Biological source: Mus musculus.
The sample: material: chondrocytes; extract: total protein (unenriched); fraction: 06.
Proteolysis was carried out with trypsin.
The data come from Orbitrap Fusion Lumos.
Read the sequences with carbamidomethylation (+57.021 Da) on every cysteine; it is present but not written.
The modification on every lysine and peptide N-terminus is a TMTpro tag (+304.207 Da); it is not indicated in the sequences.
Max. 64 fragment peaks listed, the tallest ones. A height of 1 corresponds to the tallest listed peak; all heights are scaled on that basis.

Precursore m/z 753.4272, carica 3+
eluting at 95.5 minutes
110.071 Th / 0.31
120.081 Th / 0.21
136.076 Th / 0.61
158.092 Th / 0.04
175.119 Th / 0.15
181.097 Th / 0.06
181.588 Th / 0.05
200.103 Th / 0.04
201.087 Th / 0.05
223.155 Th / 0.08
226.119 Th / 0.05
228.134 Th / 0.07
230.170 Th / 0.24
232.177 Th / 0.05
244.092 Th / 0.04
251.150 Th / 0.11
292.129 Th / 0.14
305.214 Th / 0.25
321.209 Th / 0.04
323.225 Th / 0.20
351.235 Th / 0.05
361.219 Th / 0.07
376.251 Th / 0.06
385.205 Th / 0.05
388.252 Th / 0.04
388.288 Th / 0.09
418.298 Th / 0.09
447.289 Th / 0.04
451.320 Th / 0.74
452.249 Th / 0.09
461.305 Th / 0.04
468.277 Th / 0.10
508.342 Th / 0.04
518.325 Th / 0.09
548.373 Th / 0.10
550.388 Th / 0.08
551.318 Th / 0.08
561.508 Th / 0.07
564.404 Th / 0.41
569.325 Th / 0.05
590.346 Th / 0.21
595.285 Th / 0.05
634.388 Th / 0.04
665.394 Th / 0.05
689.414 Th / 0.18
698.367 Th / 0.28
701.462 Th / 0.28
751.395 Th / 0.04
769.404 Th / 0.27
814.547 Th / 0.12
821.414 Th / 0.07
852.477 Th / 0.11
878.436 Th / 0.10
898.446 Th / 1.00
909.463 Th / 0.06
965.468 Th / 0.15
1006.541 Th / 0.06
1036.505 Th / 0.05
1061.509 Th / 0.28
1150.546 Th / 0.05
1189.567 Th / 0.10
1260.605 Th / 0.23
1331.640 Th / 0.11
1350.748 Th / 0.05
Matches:
#1 YTEAEYQAAILHLK - 0.99
Share of listed intensity explained: 63%
Bond coverage: 13 of 13
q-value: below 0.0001
Measured neutral mass: 2257.260 Da
Order taken from the database: none
Peak annotations:
  110.071 imm H
  136.076 imm Y
  200.103 internal QA
  201.087 internal EA
  223.155 internal LH-CO
  251.150 internal LH
  292.129 internal YQ
  305.214 tag ion
  351.235 y3^2+
  451.320 y1
  468.277 b1
  551.318 b2-H2O
  564.404 y2
  569.325 b2
  698.367 b3
  701.462 y3
  751.395 b4-H2O
  769.404 b4
  814.547 y4
  898.446 b5
  1061.509 b6
  1189.567 b7
  1260.605 b8
  1331.640 b9